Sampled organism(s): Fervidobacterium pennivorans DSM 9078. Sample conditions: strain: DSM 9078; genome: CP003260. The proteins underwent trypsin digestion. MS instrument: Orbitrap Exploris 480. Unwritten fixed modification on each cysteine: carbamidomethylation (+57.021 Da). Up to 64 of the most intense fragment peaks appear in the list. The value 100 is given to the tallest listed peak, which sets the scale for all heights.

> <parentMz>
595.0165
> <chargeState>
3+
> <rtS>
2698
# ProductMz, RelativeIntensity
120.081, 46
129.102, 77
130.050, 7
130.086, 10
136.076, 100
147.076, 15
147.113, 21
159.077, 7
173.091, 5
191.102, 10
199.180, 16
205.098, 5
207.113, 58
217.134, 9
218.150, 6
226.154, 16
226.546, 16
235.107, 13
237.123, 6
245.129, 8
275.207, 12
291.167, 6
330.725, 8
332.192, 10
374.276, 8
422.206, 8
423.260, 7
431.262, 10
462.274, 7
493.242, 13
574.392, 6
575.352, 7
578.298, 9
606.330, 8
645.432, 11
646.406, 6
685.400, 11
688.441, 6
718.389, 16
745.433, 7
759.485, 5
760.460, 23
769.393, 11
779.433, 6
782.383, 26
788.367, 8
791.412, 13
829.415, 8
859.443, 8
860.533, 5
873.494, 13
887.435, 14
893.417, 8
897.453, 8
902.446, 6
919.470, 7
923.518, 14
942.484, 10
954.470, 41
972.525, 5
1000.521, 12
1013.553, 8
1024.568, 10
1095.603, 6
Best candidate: ILKGYIATYDATVVKK
Conf.: 99%
Modifications: none
Theoretical neutral mass: 1782.0291 Da
Bonds covered: 10 of 15
Protein: Glutamyl-tRNA(Gln) amidotransferase subunit A (gatA, H9UEJ7)
Taxon: Fervidobacterium pennivorans
Neutral mass: 1782.028 Da
Stretches of unproven order: I1-Y5, T12-V13
Fragment ions: 136.076 is immonium Y; 129.102 is y1-H2O+; 760.460 is y7+; 147.113 is y1+; 199.180 is a2+; 923.518 is y8+; 275.207 is y2+; 645.432 is y6+; 1024.568 is y9+; 130.086 is y1-NH3+; 374.276 is y3+; 462.274 is internal-LKGY; 575.352 is b5+; 574.392 is y5+; 1095.603 is y10+; 688.441 is b6+; 860.533 is b8+; 759.485 is b7+
Probably mixed in: AYGGAYIAMGSK, 2+, precursor 594.79. Ions: 235.107 is b2+; 291.167 is y3+; 422.206 is y4+; 493.242 is y5+; 606.330 is y6+; 769.393 is y7+; 897.453 is y9+; 954.470 is y10+